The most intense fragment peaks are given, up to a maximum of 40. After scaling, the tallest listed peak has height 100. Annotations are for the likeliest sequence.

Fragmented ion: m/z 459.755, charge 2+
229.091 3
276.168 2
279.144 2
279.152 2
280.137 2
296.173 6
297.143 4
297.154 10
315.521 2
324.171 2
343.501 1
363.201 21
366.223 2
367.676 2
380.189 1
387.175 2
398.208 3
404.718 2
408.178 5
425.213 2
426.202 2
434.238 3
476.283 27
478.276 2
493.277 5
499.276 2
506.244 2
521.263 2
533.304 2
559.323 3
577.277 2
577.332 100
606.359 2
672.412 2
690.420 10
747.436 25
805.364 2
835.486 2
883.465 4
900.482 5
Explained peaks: 276.168: y2 | 363.201: y3 | 476.283: y4 | 577.332: y5 | 690.420: y6 | 747.436: y7 | 229.091: b3 | 559.323: y5-18 | 672.412: y6-18 | 324.171: b4-18 | 425.213: b5-18 | 426.202: b5-17
Top candidate: GNGLTISTR
Confidence in the match: 0.99
PTMs: none | Chemical formula: C37H67N13O14 | Share of listed intensity explained: 71% | Bond coverage: 6 of 8 | Source protein: Laminin subunit alpha-1 (Lama1, P19137) | Position in protein: 621-629 | Species: Mus musculus

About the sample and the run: Origin (species): Mus musculus. RIME immunoprecipitation, on-filter (FASP) digestion with trypsin, nanoUHPLC C18 column 75 um x 25 cm, 200 nl/min, timsTOF Pro PASEF acquisition. Protein cleavage by trypsin. Instrument for these spectra: timsTOF Pro.